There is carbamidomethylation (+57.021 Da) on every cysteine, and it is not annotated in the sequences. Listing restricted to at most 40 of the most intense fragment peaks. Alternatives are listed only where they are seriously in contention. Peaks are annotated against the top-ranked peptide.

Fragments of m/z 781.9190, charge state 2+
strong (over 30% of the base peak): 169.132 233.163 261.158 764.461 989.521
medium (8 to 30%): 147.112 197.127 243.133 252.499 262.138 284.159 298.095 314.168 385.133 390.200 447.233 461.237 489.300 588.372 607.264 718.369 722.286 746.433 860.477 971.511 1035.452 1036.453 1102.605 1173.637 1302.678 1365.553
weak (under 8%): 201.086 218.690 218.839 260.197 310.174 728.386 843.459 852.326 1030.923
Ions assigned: 147.11: y1 +K; 262.14: y2 +D; 489.30: y4 +KV; 588.37: y5 +V; 746.43: y7 +GT; 860.48: y8 +N; 989.52: y9 +E; 1102.61: y10 +I; 1173.64: y11 +A; 1302.68: y12 +E; 261.16: b2 +FI; 390.20: b3 +E; 461.24: b4 +A; 843.46: y8-NH3; 971.51: y9-H2O; 233.16: a2; 201.09: internal EA; 243.13: internal IE; 314.17: internal IEA
Putative peptide: FIEAIENGTVKVDK 0.99
Backbone bonds with an ion: 10 of 13
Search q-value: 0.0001
Source protein: Uncharacterized protein (Fjoh_4154, A5FCA6)
Organism: Flavobacterium johnsoniae
Order not shown by the fragments: F1-I2, G8-T9, K11-V12

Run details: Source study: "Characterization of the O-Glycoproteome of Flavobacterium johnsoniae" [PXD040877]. Organism: Flavobacterium johnsoniae UW101. enzyme=trypsin. Instrument for these spectra: Orbitrap Fusion Lumos.